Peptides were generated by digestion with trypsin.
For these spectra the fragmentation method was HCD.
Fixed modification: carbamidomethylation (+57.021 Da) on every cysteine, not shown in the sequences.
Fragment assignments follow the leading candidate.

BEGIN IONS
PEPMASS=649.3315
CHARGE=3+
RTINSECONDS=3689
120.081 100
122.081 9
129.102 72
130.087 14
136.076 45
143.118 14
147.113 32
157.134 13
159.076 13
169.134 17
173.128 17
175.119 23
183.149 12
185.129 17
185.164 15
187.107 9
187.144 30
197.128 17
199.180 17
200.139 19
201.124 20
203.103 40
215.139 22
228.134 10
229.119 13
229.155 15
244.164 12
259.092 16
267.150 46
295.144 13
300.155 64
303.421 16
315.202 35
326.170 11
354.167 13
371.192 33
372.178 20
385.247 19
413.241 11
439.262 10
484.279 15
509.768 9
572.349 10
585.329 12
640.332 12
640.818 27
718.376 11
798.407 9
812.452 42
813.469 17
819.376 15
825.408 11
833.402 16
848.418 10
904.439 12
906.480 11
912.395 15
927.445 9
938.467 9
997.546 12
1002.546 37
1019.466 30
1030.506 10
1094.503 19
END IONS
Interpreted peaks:
175.119	y1 +R
718.376	y6
833.402	y7 +D
904.439	y8 +A
1019.466	y9 +D
215.139	b2 +TL
585.329	b5 +QEI
197.128	b2-18
326.170	b3-17
187.144	a2
315.202	a3
Leading candidate: TLQEIQTLDADDESLVR
Confidence: 90%
Close rivals: none close
Elemental formula: C81H136N22O33
Mass error: +4.4 ppm
Share of listed intensity explained: 16%
Cleavages seen: 7 of 16
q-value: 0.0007
Measured neutral mass: 1944.973 Da